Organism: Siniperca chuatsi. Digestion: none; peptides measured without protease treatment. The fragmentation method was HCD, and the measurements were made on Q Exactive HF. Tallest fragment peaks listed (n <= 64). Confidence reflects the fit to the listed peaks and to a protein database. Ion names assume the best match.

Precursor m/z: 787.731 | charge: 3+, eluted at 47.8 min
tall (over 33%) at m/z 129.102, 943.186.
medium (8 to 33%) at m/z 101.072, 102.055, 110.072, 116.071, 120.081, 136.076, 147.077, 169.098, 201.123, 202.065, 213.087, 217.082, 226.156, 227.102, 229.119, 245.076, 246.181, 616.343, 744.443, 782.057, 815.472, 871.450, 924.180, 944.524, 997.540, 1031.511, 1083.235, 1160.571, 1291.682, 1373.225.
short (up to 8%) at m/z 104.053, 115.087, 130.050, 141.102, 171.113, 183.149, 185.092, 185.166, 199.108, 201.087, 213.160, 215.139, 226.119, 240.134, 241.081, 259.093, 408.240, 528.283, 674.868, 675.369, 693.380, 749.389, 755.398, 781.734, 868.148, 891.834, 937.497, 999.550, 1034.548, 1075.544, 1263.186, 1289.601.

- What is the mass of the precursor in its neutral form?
  The neutral mass is 2360.171 Da, from (m/z − 1.00728) × 3.

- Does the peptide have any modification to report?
  No, there is none to report.

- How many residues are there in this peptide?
  Its length is 19 residues.

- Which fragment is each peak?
  616.343 (y5), 744.443 (y6 +K), 815.472 (y7 +A), 408.240 (y7^2), 944.524 (y8 +E), 749.389 (y18^3), 229.119 (b2 +DL), 755.398 (b6), 1031.511 (b8 +FE), 1160.571 (b9 +E), 1289.601 (b10 +E), 528.283 (y4-NH3), 201.123 (a2), 781.734 (p-H2O^3), 782.057 (p-NH3^3), 101.072 (Imm-Q), 102.055 (Imm-E), 120.081 (Imm-F)

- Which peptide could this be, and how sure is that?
  DLLREQFEEEQEAKAELQR [very high, 99%]